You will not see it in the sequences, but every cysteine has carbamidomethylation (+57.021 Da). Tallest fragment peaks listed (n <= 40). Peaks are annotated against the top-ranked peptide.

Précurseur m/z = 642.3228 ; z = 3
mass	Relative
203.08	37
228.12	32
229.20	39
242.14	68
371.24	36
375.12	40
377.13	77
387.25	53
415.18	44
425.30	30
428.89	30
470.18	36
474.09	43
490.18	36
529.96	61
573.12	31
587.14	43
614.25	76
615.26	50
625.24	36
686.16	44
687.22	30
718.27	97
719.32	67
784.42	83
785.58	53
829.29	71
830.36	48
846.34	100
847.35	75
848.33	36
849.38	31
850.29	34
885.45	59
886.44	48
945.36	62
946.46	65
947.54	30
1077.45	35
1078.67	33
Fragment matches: 377.13 y3; 490.18 y4; 718.27 y6; 846.34 y7; 945.36 y8; 371.24 b4; 573.12 b6; 425.30 b8++; 228.12 a3
Sequences that fit:
* VVGDMALYMVQNNLTEK, high
Elemental formula: C83H137N21O27S2
Calculated mass: 1923.9434 Da
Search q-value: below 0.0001
Organism: Bacillus subtilis
Measured neutral mass: 1923.947 Da
Order not fixed by the main ion series: V1-D4, M5-A6, L7-Y8, T15-K17

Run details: The sample was sourced from Bacillus subtilis subsp. subtilis NCIB 3610 = ATCC 6051 = DSM 10. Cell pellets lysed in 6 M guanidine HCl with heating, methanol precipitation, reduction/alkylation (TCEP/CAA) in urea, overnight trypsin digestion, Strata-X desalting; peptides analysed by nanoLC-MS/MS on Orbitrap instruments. Experimental condition: strain: NCIB 3610; material: pellicle biofilm cells; time: 32 h. Proteins were subjected to digestion with trypsin. The fragmentation method was HCD. Low-resolution MS/MS; allow 0.5 m/z on fragment masses.